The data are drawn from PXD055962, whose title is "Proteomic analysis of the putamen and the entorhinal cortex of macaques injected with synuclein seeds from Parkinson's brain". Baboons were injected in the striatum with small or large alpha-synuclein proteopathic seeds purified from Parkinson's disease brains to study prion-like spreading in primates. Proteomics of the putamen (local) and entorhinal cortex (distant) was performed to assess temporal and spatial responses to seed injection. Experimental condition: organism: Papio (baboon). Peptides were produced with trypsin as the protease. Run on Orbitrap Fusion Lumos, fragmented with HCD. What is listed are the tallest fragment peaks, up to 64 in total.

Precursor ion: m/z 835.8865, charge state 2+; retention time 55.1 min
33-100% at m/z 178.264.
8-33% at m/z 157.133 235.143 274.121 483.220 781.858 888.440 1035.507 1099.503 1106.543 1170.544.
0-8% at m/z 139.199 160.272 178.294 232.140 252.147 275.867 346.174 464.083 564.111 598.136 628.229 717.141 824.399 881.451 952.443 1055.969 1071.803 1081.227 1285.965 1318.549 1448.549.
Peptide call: ESVNAAFEM[+15.9949]TLTEGR
Certainty: 90%
Mods: oxidation on M9
Elemental formula: C69H111N19O27S
Monoisotopic mass: 1669.7618 Da
Precursor mass error: -2.0 ppm
Intensity explained: 27%
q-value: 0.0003
Protein match: Enoyl-CoA hydratase, mitochondrial (ECHS1, A0A096NSZ6)
Location: 203-217
Precursor neutral mass: 1669.758 Da
Ion assignments: 1035.51 -> y9-CH4SO, 483.22 -> b5-H2O, 888.44 -> y8-CH4SO, 1099.50 -> y9, 1106.54 -> y10-CH4SO, 1170.54 -> y10, 952.44 -> y8, 232.14 -> y2